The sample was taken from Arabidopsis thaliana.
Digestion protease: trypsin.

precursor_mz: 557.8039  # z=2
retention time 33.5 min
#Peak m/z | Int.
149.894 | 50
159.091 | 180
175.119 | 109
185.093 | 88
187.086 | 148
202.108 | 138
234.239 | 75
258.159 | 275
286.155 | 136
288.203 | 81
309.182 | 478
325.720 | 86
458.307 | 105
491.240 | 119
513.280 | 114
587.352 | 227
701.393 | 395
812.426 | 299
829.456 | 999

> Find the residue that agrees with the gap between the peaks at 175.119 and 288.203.
Gap 113.084: leucine or isoleucine (L/I), residue mass 113.084.

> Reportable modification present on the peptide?
No, nothing to report.

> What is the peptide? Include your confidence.
VWQNEAVLR (99%)

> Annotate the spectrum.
{"y1": 175.119, "y2": 288.203, "y4": 458.307, "y5": 587.352, "y6": 701.393, "y7": 829.456, "b2": 286.155, "y7-17": 812.426, "a2": 258.159, "imm. W": 159.091}

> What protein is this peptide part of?
Uncharacterized protein (At1g27435, A0A178W802), residues 47 to 55.